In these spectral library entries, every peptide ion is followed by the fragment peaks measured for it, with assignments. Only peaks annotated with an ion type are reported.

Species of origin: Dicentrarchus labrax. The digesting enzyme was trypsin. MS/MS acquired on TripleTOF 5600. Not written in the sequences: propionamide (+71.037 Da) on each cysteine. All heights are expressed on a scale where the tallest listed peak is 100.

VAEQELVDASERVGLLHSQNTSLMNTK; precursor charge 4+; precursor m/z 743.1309
110.071	12	immonium H
171.113	33	b2
173.089	12	y3-NH3++
230.154	16	y2-H2O
240.098	53	internal EQ-H2O
248.161	20	y2
258.111	28	internal EQ
300.150	37	b3
493.242	16	y4
557.260	24	b5
630.812	33	y11++
670.344	24	b6
734.371	81	y20+++
767.399	53	y21+++
805.092	73	y22+++
848.105	85	y23+++
884.433	18	b8
890.791	73	y24+++
933.809	100	y25+++
957.477	57	y26+++
1036.518	24	y9
1043.540	33	y19++
1092.555	20	y20-NH3++
1101.061	49	y20++
1106.502	20	y10-NH3
1123.522	45	y10
1150.567	28	y21++
1207.135	37	y22++
1271.642	16	y23++
Confidence: near certain, 99%